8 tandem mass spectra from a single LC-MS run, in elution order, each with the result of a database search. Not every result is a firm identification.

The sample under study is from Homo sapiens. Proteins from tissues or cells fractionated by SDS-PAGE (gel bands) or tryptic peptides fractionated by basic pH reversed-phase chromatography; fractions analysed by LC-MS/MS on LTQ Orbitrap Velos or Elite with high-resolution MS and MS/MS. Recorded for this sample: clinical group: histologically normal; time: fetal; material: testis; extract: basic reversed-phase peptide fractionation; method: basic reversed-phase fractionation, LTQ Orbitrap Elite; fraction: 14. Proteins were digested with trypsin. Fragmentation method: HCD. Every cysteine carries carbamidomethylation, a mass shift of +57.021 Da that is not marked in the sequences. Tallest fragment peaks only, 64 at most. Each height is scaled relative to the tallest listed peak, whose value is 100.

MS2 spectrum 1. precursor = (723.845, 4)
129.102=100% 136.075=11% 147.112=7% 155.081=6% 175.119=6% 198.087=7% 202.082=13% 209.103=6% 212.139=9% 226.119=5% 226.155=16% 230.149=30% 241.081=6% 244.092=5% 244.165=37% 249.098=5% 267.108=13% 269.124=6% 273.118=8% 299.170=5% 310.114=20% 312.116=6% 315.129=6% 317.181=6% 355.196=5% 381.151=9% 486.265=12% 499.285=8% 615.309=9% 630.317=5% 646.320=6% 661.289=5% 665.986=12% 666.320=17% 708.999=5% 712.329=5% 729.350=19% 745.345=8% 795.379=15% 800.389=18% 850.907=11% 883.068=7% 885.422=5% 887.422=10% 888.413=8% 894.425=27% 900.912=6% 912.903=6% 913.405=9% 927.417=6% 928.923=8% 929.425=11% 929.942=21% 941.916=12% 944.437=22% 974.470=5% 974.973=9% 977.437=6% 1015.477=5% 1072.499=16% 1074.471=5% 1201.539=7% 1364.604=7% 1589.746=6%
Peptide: TKSNAGADAETKEPKYEGAGSANENQPK
ID confidence: 99%
Modified residues: none
Fragment assignments: {"147.112": "y1", "244.165": "y2", "486.265": "y4", "615.309": "y5", "729.350": "y6", "800.389": "y7", "887.422": "y8", "944.437": "y9", "1015.477": "y10", "1072.499": "y11", "1201.539": "y12", "1364.604": "y13", "1589.746": "y15", "795.379": "y15²⁺", "974.470": "y18²⁺", "888.413": "y26³⁺", "230.149": "b2", "317.181": "b3", "630.317": "b7", "745.345": "b8", "129.102": "y1-H2O", "226.155": "y2-H2O", "355.196": "y3-NH3", "712.329": "y6-NH3", "212.139": "b2-H2O", "299.170": "b3-H2O", "927.417": "b10-H2O", "202.082": "internal SN", "226.119": "internal QP", "244.092": "internal NE", "273.118": "internal SNA", "315.129": "internal ANE", "646.320": "internal PKYEGA", "136.075": "imm Y", "974.973": "y18²⁺+i"}

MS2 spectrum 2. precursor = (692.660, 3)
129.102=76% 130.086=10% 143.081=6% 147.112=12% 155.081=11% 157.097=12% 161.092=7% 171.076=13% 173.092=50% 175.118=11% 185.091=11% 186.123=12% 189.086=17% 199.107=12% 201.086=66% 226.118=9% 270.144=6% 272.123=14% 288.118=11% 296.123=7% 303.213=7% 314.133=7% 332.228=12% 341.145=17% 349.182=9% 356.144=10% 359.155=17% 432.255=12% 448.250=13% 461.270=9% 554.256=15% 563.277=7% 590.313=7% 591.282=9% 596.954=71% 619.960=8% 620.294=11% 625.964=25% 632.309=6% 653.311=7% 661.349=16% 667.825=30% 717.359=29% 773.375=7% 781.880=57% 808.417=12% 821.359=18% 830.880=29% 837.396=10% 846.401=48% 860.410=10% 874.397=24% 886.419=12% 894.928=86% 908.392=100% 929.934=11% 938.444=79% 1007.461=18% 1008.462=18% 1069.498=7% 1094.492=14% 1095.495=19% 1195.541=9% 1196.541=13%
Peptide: AESPEEVACRKEEEERK
ID confidence: 99%
Modified residues: only the fixed ones
Fragment assignments: {"147.112": "y1", "303.213": "y2", "432.255": "y3", "632.309": "y9²⁺", "667.825": "y10²⁺", "717.359": "y11²⁺", "781.880": "y12²⁺", "846.401": "y13²⁺", "894.928": "y14²⁺", "596.954": "y14³⁺", "938.444": "y15²⁺", "625.964": "y15³⁺", "201.086": "b2", "288.118": "b3", "129.102": "y1-H2O", "130.086": "y1-NH3", "837.396": "y13-H2O²⁺", "886.419": "y14-NH3²⁺", "929.934": "y15-NH3²⁺", "620.294": "b11-H2O²⁺", "173.092": "a2", "157.097": "internal SP-CO", "185.091": "internal SP", "296.123": "internal ESP-H2O", "314.133": "internal ESP", "356.144": "internal PEE"}

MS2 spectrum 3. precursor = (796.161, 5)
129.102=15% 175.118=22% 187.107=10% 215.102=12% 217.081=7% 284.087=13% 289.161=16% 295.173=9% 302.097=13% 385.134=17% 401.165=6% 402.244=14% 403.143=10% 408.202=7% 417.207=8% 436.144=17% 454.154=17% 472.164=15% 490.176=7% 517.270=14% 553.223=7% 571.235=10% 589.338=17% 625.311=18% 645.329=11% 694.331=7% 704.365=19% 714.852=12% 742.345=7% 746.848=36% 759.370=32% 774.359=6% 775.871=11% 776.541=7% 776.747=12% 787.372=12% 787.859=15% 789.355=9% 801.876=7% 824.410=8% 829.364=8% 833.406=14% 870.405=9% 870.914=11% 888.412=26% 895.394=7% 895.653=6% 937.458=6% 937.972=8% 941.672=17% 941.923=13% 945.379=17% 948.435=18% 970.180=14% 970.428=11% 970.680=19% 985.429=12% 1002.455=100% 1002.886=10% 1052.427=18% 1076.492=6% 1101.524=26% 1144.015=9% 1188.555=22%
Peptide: VDGEDEEGKEDGREEGKEDPEKGALTTQDEN(deam)GQTKR
ID confidence: 90%
Modified residues: deamidation on N31
Fragment assignments: {"175.118": "y1", "589.338": "y5", "295.173": "y5²⁺", "704.365": "y6", "833.406": "y7", "417.207": "y7²⁺", "948.435": "y8", "1076.492": "y9", "824.410": "y15²⁺", "937.458": "y17²⁺", "625.311": "y17³⁺", "215.102": "b2", "401.165": "b4", "1052.427": "b19²⁺", "408.202": "y7-H2O²⁺", "187.107": "a2", "284.087": "internal DGE-H2O", "302.097": "internal DGE"}

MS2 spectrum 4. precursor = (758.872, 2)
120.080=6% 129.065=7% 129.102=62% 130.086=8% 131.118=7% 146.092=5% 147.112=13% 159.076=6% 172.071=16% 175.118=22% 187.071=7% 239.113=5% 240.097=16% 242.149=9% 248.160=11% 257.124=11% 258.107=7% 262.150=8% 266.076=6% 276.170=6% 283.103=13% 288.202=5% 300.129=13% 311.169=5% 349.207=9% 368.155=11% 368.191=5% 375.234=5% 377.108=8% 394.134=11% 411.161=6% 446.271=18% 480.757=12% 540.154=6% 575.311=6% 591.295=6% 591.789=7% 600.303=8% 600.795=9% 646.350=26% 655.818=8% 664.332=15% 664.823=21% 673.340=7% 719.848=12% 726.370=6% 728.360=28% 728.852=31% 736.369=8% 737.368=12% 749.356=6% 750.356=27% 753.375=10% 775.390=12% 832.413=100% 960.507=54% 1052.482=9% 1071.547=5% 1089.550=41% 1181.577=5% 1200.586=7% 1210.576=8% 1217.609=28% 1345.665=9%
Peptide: (carb)-QQQEKGEAEALSR
ID confidence: 99%
Modified residues: carbamylation on the N-terminus
Fragment assignments: {"175.118": "y1", "262.150": "y2", "375.234": "y3", "446.271": "y4", "575.311": "y5", "646.350": "y6", "775.390": "y7", "832.413": "y8", "960.507": "y9", "480.757": "y9²⁺", "1089.550": "y10", "1217.609": "y11", "1345.665": "y12", "673.340": "y12²⁺", "172.071": "b1", "300.129": "b2", "1071.547": "y10-H2O", "1200.586": "y11-NH3", "600.303": "y11-H2O²⁺", "600.795": "y11-NH3²⁺", "664.332": "y12-H2O²⁺", "664.823": "y12-NH3²⁺", "283.103": "b2-NH3", "411.161": "b3-NH3", "750.356": "precursor-NH3²⁺", "159.076": "internal GE-CO", "187.071": "internal GE", "240.097": "internal QE-H2O", "257.124": "internal QQ", "258.107": "internal QE"}

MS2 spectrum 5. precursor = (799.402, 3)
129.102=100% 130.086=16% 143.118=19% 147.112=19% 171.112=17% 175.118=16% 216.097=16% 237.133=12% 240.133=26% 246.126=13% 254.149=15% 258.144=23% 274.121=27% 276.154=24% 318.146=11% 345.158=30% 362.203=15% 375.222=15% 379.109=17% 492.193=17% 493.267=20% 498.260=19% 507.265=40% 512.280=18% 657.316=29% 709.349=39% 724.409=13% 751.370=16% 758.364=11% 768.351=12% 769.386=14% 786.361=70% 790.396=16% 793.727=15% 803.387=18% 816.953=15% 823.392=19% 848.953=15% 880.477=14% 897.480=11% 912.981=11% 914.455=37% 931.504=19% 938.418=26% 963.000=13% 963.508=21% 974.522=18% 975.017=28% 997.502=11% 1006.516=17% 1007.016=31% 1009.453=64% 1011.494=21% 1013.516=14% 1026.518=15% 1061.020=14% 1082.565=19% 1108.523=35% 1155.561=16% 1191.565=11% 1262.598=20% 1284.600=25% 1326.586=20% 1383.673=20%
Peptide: RLEEEEKVVEEEKQEHVEK
ID confidence: 99%
Modified residues: none
Fragment assignments: {"147.112": "y1", "276.154": "y2", "375.222": "y3", "512.280": "y4", "769.386": "y6", "897.480": "y7", "1026.518": "y8", "1155.561": "y9", "1284.600": "y10", "1383.673": "y11", "657.316": "b5", "786.361": "b6", "914.455": "b7", "1013.516": "b8", "507.265": "b8²⁺", "1011.494": "b16²⁺", "1061.020": "b17²⁺", "129.102": "y1-H2O", "130.086": "y1-NH3", "258.144": "y2-H2O", "751.370": "y6-H2O", "768.351": "b6-H2O", "498.260": "b8-H2O²⁺", "758.364": "a6", "793.727": "precursor-NH3³⁺"}

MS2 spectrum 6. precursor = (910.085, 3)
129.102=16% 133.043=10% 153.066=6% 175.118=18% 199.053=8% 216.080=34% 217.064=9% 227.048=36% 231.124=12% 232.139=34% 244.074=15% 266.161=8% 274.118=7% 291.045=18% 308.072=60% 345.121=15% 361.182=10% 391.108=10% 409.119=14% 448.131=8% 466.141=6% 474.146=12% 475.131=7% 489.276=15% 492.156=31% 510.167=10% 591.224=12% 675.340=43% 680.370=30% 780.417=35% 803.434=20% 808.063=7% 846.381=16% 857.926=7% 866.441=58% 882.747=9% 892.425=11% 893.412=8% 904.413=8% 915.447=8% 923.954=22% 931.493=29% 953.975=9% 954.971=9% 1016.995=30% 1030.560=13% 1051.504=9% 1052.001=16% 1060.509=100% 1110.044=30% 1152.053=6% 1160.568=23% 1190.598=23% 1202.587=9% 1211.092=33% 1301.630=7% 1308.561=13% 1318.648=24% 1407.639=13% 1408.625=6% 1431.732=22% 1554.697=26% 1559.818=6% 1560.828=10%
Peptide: CM(ox)TTVSWDGDKLQCVQKGEKEGR
ID confidence: 99%
Modified residues: oxidation on M2
Fragment assignments: {"175.118": "y1", "232.139": "y2", "361.182": "y3", "489.276": "y4", "675.340": "y6", "803.434": "y7", "931.493": "y8", "1030.560": "y9", "1190.598": "y10", "1318.648": "y11", "1431.732": "y12", "1559.818": "y13", "780.417": "y13²⁺", "866.441": "y15²⁺", "923.954": "y16²⁺", "1016.995": "y17²⁺", "1060.509": "y18²⁺", "1110.044": "y19²⁺", "1160.568": "y20²⁺", "1211.092": "y21²⁺", "308.072": "b2", "409.119": "b3", "510.167": "b4", "1301.630": "y11-NH3", "857.926": "y15-NH3²⁺", "915.447": "y16-NH3²⁺", "1051.504": "y18-H2O²⁺", "1052.001": "y18-NH3²⁺", "1152.053": "y20-NH3²⁺", "1202.587": "y21-NH3²⁺", "244.074": "b2-CH4SO", "345.121": "b3-CH4SO", "391.108": "b3-H2O", "492.156": "b4-H2O", "591.224": "b5-H2O", "133.043": "a1", "904.413": "precursor-NH3³⁺", "274.118": "internal SW", "1560.828": "y13+i"}

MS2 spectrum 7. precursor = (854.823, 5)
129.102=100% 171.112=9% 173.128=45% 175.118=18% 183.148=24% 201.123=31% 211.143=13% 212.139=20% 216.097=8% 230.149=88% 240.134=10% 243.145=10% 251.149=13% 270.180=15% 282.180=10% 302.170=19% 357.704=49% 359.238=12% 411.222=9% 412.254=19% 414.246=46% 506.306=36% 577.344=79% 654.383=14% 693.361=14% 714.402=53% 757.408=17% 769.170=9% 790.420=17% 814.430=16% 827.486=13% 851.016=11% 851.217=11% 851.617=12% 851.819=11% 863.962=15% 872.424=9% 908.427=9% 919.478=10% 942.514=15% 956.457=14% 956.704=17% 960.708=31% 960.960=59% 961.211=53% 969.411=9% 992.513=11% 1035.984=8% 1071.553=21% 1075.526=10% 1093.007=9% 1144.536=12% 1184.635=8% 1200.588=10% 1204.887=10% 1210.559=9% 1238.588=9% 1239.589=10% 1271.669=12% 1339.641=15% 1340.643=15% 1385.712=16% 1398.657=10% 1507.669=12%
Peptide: SLTKPLAENEEGEKQSEAEN(deam)TEQVNKNSIEDIHAFAIR
ID confidence: 50%
Not ruled out: SLTKPLAENEEGEKQSEAENTEQVNKNSIEDIHAFAIR with an M+1 precursor, probability 30%; SLTKPLAENEEGEKQSEAENTEQ(deam)VNKNSIEDIHAFAIR, probability 15%
Fragment assignments under the best match: {"175.118": "y1", "359.238": "y3", "506.306": "y4", "577.344": "y5", "714.402": "y6", "357.704": "y6²⁺", "827.486": "y7", "414.246": "y7²⁺", "942.514": "y8", "1071.553": "y9", "1184.635": "y10", "1271.669": "y11", "1385.712": "y12", "693.361": "y12²⁺", "757.408": "y13²⁺", "814.430": "y14²⁺", "863.962": "y15²⁺", "992.513": "y17²⁺", "1200.588": "y21²⁺", "201.123": "b2", "302.170": "b3", "1398.657": "b13", "1035.984": "b19²⁺", "919.478": "y16-NH3²⁺", "412.254": "b4-H2O", "173.128": "a2", "851.217": "precursor-H2O⁵⁺", "183.148": "internal PL-CO", "211.143": "internal PL", "212.139": "internal TK-H2O", "216.097": "internal QS", "230.149": "internal TK", "243.145": "internal NK", "251.149": "internal IH", "282.180": "internal PLA", "411.222": "internal PLAE"}

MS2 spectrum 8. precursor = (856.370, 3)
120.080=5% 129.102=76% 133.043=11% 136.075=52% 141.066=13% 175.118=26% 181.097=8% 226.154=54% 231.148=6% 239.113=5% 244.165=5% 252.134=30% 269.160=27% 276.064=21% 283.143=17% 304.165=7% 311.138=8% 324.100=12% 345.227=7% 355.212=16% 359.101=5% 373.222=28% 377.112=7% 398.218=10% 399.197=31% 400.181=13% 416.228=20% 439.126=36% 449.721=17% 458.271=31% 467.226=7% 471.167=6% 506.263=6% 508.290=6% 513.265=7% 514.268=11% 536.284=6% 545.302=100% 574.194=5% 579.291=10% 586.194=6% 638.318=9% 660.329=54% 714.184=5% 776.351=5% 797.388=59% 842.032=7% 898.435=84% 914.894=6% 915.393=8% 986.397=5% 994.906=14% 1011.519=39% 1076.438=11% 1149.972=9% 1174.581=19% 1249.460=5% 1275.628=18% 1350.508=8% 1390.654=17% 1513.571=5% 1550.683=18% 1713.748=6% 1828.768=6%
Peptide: (carb)-PKFYCDYCDTYLTHDSPSVR
ID confidence: 99%
Modified residues: carbamylation on the N-terminus
Fragment assignments: {"175.118": "y1", "458.271": "y4", "545.302": "y5", "660.329": "y6", "797.388": "y7", "399.197": "y7²⁺", "898.435": "y8", "449.721": "y8²⁺", "1011.519": "y9", "506.263": "y9²⁺", "1174.581": "y10", "1275.628": "y11", "638.318": "y11²⁺", "1390.654": "y12", "1550.683": "y13", "1713.748": "y14", "1828.768": "y15", "914.894": "y15²⁺", "994.906": "y16²⁺", "1076.438": "y17²⁺", "1149.972": "y18²⁺", "141.066": "b1", "269.160": "b2", "416.228": "b3", "579.291": "b4", "986.397": "y16-NH3²⁺", "252.134": "b2-NH3", "398.218": "b3-H2O", "239.113": "internal TH", "276.064": "internal CD", "283.143": "internal FY-CO", "311.138": "internal FY", "324.100": "internal YC", "359.101": "internal CDT-H2O", "377.112": "internal CDT", "439.126": "internal YCD", "467.226": "internal LTHD", "471.167": "internal FYC", "586.194": "internal FYCD", "120.080": "imm F", "133.043": "imm C(cam)", "136.075": "imm Y", "915.393": "y15²⁺+i"}